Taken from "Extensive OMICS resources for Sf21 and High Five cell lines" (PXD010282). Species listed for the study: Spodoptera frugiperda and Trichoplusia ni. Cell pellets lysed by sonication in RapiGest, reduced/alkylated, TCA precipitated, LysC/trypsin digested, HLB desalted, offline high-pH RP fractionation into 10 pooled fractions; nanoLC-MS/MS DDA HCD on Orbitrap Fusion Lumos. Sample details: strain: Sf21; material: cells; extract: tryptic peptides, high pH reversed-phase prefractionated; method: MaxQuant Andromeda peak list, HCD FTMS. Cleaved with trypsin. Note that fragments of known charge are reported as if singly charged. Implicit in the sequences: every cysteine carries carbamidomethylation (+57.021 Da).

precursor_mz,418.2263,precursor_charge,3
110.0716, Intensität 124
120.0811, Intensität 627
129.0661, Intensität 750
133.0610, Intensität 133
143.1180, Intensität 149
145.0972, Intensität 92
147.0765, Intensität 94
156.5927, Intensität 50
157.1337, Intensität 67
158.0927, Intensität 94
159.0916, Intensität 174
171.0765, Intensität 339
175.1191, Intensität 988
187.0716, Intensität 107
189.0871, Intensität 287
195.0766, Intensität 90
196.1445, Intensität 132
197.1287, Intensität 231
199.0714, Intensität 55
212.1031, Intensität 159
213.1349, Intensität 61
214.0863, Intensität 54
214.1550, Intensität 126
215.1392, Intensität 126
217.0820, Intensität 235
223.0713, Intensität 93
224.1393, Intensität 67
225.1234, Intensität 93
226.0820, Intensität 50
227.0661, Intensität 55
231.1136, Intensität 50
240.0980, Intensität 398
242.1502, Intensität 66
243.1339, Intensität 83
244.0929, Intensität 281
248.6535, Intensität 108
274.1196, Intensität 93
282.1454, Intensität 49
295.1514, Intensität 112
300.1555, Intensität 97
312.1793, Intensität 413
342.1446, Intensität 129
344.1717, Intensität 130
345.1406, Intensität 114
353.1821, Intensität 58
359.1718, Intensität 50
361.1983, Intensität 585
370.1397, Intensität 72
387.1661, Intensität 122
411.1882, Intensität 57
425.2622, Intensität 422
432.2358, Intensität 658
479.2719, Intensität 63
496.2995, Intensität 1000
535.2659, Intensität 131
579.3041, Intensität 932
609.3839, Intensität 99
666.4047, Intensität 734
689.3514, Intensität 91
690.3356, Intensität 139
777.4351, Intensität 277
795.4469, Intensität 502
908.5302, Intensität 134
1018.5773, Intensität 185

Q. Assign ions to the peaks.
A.
175.1191  y1 +R
312.1793  y2 +H
156.5927  y2(2+)
425.2622  y3 +L
213.1349  y3(2+)
496.2995  y4 +A
248.6535  y4(2+)
609.3839  y5 +I
666.4047  y6 +G
795.4469  y7 +E
908.5302  y8 +L
217.0820  b2 +TD
345.1406  b3 +Q
158.0927  y1-NH3
295.1514  y2-NH3
479.2719  y4-NH3
777.4351  y7-H2O
1018.5773  y9-H2O
199.0714  b2-H2O
189.0871  a2
187.0716  internal-EG
214.1550  internal-QL-CO
215.1392  internal-LE-CO
225.1234  internal-LE-H2O
242.1502  internal-QL
243.1339  internal-LE
244.0929  internal-DQ
282.1454  internal-LEG-H2O
300.1555  internal-LEG
110.0716  Imm-H

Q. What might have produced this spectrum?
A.
#1 TDQLEGIALHR	0.99

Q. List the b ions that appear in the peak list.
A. b2 and b3.